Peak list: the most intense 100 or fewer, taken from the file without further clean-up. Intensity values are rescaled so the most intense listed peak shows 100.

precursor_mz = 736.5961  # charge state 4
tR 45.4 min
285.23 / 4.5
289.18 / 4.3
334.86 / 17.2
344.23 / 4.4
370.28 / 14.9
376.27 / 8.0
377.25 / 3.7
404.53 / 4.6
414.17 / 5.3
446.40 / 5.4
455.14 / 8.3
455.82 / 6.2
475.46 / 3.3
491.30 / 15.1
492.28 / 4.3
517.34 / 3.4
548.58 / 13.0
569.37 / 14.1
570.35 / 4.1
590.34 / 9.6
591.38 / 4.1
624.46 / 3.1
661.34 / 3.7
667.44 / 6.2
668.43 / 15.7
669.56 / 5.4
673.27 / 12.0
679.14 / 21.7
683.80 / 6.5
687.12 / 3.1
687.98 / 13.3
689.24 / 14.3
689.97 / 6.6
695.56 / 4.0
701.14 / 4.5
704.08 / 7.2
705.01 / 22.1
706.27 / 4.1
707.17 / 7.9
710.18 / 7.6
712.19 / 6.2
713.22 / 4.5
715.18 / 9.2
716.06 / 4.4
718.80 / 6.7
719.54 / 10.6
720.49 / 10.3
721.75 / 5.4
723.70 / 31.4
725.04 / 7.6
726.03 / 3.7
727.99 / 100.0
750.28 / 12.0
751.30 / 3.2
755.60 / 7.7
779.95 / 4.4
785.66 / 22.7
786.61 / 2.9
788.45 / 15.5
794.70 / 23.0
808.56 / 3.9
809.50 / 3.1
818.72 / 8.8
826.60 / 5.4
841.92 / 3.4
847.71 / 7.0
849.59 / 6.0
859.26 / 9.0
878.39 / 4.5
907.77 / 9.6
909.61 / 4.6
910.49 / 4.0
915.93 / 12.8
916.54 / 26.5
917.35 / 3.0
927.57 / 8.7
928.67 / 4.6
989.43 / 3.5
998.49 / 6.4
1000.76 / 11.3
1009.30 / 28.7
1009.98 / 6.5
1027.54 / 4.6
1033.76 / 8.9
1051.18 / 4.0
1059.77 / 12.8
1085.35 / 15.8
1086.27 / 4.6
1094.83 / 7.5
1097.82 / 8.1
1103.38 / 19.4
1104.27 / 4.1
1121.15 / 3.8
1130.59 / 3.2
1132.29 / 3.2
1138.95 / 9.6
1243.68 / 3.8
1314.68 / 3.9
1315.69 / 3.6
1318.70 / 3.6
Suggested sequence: (+229.16)-NPQVASTWNEVNSHSNAQC(+57.02)VSN(+0.98)NR
Conf.: moderate
Other candidates: (+229.16)-NPQVASTWNEVNSHSNAQC(+57.02)VSNN(+0.98)R, very low
These differ only in where the modification sits.
Protein: Pericentriolar material 1 protein (PCM1, Q15154)
Protein positions: 550-573
Species: Homo sapiens
Precursor neutral mass: 2942.355 Da
Fragment matches for the leading candidate:
mz,ion
289.18,y2
491.30,y4
590.34,y5
750.28,y6
878.39,y7
687.98,y12^2
794.70,y14^2
859.26,y15^2
915.93,y16^2
1009.30,y17^2
673.27,y17^3
1059.77,y18^2
1103.38,y19^2
1138.95,y20^2
344.23,b1
569.37,b3
668.43,b4
334.86,b4^2
826.60,b6
927.57,b7
1033.76,b17^2
1097.82,b18^2
785.66,b12^2 or y14-H2O^2
492.28,y4 13C
570.35,b3 13C
591.38,y5 13C
669.56,b4 13C
751.30,y6 13C
928.67,b7 13C

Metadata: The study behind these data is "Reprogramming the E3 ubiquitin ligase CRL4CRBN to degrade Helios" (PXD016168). Sampled organism(s): Homo sapiens. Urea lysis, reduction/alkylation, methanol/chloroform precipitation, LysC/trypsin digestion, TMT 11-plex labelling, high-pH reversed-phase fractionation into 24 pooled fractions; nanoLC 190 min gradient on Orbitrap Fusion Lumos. Conditions of this sample: run type: fraction series; strain: Jurkat; material: cells; health: T-cell acute lymphoblastic leukemia cell line; time: 4 hours; tmt channels: vehicle (DMSO) x3, ALV1 1 µM, ALV2 1 µM; fraction: 11. The digest was prepared with trypsin. Acquired on Orbitrap Fusion Lumos with CID. MS2 resolution: low (0.5 m/z tolerance).